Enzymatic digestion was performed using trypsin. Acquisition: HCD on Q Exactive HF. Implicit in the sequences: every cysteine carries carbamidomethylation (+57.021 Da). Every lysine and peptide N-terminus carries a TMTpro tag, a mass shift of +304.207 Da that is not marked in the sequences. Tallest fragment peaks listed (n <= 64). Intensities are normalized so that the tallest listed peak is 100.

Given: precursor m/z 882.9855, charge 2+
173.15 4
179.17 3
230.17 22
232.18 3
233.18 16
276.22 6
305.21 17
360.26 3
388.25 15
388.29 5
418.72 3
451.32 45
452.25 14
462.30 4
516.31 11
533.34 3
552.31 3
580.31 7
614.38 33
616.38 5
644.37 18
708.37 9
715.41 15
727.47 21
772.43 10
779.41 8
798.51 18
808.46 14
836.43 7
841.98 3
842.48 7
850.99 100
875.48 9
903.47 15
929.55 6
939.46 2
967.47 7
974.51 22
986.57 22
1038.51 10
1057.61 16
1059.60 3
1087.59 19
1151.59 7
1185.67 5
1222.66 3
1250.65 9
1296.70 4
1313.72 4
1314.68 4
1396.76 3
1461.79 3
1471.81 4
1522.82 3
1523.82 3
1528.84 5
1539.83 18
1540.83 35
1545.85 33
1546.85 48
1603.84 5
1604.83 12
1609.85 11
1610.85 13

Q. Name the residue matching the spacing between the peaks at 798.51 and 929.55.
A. Observed 131.04, residue mass 131.04, matched to methionine (M).

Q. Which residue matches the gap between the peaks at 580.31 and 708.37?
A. Observed difference: 128.06. Matching residue: glutamine (Q). Residue mass: 128.06.

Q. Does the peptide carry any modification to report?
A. Yes. To be listed: oxidation on M1.

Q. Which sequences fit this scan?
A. M[Oxidation]QQAGMALYK
Reliability: 0.99

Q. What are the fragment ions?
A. 305.21 intact tag | 451.32 y1 | 452.25 b1 | 516.31 b2-CH4SO | 552.31 a2 | 580.31 b2 | 614.38 y2 | 644.37 b3-CH4SO | 708.37 b3 | 715.41 b4-CH4SO | 727.47 y3 | 772.43 b5-CH4SO | 779.41 b4 | 798.51 y4 | 836.43 b5 | 850.99 prec-CH4SO++ | 903.47 b6-CH4SO | 929.55 y5 | 967.47 b6 | 974.51 b7-CH4SO | 986.57 y6 | 1038.51 b7 | 1057.61 y7 | 1087.59 b8-CH4SO | 1151.59 b8 | 1185.67 y8 | 1250.65 b9-CH4SO | 1296.70 y9-NH3 | 1313.72 y9

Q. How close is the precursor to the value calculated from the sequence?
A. Against the calculated m/z of 882.9852, the error is +0.3 ppm.

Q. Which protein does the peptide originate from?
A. N-alpha-acetyltransferase 25, NatB auxiliary subunit (NAA25, Q14CX7), residues 132 to 141.

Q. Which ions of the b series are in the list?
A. b1, b2, b3, b4, b5, b6, b7 and b8.